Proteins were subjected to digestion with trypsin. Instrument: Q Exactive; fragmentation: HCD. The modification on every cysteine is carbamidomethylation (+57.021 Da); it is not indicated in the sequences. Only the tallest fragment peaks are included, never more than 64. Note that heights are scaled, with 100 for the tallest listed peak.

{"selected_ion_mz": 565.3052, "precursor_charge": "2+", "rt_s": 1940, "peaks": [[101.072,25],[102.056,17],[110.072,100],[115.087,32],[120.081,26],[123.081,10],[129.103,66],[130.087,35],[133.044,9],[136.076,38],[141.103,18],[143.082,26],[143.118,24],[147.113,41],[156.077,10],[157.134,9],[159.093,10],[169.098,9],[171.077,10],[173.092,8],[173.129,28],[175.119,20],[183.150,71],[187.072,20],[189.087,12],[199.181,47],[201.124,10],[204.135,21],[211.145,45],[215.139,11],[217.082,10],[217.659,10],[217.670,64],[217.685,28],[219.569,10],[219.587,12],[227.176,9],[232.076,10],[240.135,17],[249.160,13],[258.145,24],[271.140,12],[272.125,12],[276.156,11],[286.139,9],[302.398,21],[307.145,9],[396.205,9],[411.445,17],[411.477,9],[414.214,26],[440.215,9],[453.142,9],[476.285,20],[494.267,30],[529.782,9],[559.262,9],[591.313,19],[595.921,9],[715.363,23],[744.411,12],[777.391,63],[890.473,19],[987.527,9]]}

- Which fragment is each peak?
  147.113	y1
476.285	y3
591.313	y4
777.391	y5
890.473	y6
987.527	y7
494.267	y7²⁺
529.782	y8²⁺
143.082	b2
240.135	b3
129.103	y1-H2O
130.087	y1-NH3
115.087	a2
159.093	immonium W

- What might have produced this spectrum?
  AAPLWDSK[+114.0429]K (0.99)

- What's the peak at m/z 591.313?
  m/z 591.313 is due to y4, that is, the last 4 residues (DSKK), charge 1+.